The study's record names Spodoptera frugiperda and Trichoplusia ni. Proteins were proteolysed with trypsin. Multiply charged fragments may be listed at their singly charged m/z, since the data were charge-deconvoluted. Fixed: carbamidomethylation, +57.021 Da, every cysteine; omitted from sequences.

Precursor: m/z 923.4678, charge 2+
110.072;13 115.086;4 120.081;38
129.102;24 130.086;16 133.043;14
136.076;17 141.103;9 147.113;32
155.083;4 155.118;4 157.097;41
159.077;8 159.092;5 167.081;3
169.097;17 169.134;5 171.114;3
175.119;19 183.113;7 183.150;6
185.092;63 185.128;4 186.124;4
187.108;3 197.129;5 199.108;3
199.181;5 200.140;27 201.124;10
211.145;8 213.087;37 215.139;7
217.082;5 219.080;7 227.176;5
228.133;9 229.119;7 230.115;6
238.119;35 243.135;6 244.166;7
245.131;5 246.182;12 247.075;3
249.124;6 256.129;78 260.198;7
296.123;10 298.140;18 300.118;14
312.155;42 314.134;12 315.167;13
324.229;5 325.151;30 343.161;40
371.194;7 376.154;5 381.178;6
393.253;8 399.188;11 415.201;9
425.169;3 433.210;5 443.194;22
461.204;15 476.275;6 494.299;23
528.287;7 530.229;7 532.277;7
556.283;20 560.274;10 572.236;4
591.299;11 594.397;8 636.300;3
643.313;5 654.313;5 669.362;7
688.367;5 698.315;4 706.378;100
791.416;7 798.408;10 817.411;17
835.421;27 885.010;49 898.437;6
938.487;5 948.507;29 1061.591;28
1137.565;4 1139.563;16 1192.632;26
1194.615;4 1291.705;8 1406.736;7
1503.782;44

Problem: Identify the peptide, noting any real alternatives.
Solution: SPASPDVMLIEPDTFVK (0.99)

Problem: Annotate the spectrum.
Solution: 706.378 y6+ | 256.129 b3+ | 185.092 b2+ | 1503.782 y13+ | 312.155 internal-PDV | 157.097 a2+ | 343.161 b4+ | 120.081 immonium F | 213.087 internal-PD | 238.119 b3-H2O+ | 147.113 y1+ | 325.151 b4-H2O+ | 948.507 y8+ | 1061.591 y9+ | 835.421 y7+ | 1192.632 y10+ | 129.102 y1-H2O+ | 494.299 y4+ | 443.194 internal-PDVM | 556.283 internal-PDVML | 817.411 y7-H2O+ | 169.097 internal-PA | 130.086 y1-NH3+ | 461.204 internal-PDTF | 300.118 internal-SPD | 315.167 a4+ | 314.134 internal-PDT | 246.182 y2+ | 399.188 internal-SPDV | 296.123 internal-PDT-H2O | 560.274 internal-PDTFV | 228.133 a3+ | 141.103 internal-PA-CO | 1291.705 y11+ | 393.253 y3+ | 159.077 internal-AS | 669.362 internal-PDVMLI | 1406.736 y12+ | 215.139 internal-IE-CO | 249.124 internal-TF | 898.437 b9+ | 243.135 internal-IE | 199.181 internal-LI-CO | 688.367 y6-H2O+ | 217.082 internal-DT | 245.131 internal-ML | 654.313 b7+ | 227.176 internal-LI | 636.300 b7-H2O+ | 167.081 b2-H2O+